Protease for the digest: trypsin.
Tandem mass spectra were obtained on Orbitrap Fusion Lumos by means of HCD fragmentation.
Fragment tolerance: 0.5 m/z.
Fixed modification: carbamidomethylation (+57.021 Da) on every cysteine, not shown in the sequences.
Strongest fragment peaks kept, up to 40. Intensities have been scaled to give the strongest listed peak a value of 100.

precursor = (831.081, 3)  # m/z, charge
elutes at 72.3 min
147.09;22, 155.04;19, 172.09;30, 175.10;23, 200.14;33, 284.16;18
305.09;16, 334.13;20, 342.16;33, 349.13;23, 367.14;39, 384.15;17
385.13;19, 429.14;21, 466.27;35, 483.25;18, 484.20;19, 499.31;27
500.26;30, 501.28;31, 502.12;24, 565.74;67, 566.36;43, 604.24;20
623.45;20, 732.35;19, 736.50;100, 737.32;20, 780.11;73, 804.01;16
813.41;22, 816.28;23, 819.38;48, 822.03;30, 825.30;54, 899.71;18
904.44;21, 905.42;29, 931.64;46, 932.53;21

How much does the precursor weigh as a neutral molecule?
Multiplying (m/z − 1.00728) by 3 gives a neutral mass of 2490.221 Da.

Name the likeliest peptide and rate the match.
1) QATTVEGM(+15.99)VSPEDPTLSKEGLSAK	0.99

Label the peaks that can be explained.
736.50: y14^2+ | 780.11: y15^2+ | 565.74: y11^2+ | 825.30: p-H2O^3+ | 819.38: y8 | 931.64: y18^2+ | 200.14: b2 | 501.28: b5 | 172.09: a2 | 905.42: a9 | 816.28: b8-H2O | 147.09: y1 | 932.53: y9 | 623.45: y12^2+ | 604.24: y6 | 484.20: b5-NH3 | 385.13: b4-NH3 | 732.35: y7 | 284.16: b3-NH3 | 483.25: b5-H2O | 384.15: b4-H2O | 305.09: y3

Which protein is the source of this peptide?
SPOC domain-containing protein 1 (Spocd1, B1ASB6), residues 66 to 89.

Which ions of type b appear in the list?
b2 and b5.

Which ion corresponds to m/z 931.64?
It is y18^2+ at m/z 931.64: the last 18 residues (GMVSPEDPTLSKEGLSAK), charge 2+.

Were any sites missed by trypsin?
No cut occurred after K18, so the count is 1.